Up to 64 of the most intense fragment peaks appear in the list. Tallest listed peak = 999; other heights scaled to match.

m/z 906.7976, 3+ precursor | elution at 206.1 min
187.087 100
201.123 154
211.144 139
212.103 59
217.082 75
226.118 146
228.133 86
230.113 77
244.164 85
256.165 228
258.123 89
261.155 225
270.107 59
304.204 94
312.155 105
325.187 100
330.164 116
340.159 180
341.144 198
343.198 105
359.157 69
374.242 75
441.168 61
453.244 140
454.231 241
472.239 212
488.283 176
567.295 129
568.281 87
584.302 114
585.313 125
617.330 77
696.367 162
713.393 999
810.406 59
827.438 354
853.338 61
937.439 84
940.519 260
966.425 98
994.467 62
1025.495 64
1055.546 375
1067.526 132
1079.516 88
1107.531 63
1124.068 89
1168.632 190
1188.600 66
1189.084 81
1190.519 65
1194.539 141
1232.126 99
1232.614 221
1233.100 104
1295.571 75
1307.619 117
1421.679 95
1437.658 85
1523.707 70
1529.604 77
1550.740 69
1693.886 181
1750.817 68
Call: AALSEISESHPNSNLLDLNPQNINK
Estimated probability: 99%
Molecular formula: C115H188N34O42; Precursor error: +3.3 ppm; Explained intensity: 64%; Cleavages seen: 14 of 24; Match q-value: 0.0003; Termini: one end was not made by the enzyme
Annotation:
187.087 100 unknown
201.123 154 int LS
211.144 139 unknown
212.103 59 int PN
217.082 75 int SE
226.118 146 int PQ
228.133 86 int NL
230.113 77 unknown
244.164 85 unknown
256.165 228 b3
258.123 89 unknown
261.155 225 y2
270.107 59 unknown
304.204 94 unknown
312.155 105 int LSE-H2O
325.187 100 b4-H2O
330.164 116 int LSE
340.159 180 int NPQ
341.144 198 unknown
343.198 105 b4
359.157 69 unknown
374.242 75 y3
441.168 61 unknown
453.244 140 int LNPQ
454.231 241 b5-H2O
472.239 212 b5
488.283 176 y4
567.295 129 unknown
568.281 87 unknown
584.302 114 unknown
585.313 125 unknown
617.330 77 unknown
696.367 162 y6-NH3
713.393 999 y6
810.406 59 y7-NH3
827.438 354 y7
853.338 61 unknown
937.439 84 unknown
940.519 260 y8
966.425 98 unknown
994.467 62 unknown
1025.495 64 b10
1055.546 375 y9
1067.526 132 y19++
1079.516 88 unknown
1107.531 63 b21-NH3++
1124.068 89 y20++
1168.632 190 y10
1188.600 66 y21++
1189.084 81 unknown
1190.519 65 unknown
1194.539 141 unknown
1232.126 99 unknown
1232.614 221 unknown
1233.100 104 unknown
1295.571 75 unknown
1307.619 117 unknown
1421.679 95 unknown
1437.658 85 b14
1523.707 70 unknown
1529.604 77 unknown
1550.740 69 b15
1693.886 181 y15
1750.817 68 unknown

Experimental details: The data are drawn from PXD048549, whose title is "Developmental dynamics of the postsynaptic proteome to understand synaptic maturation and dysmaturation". The study's record names Callithrix jacchus and Mus musculus. For digestion, trypsin was used. Data were collected with HCD fragmentation on Q Exactive HF-X.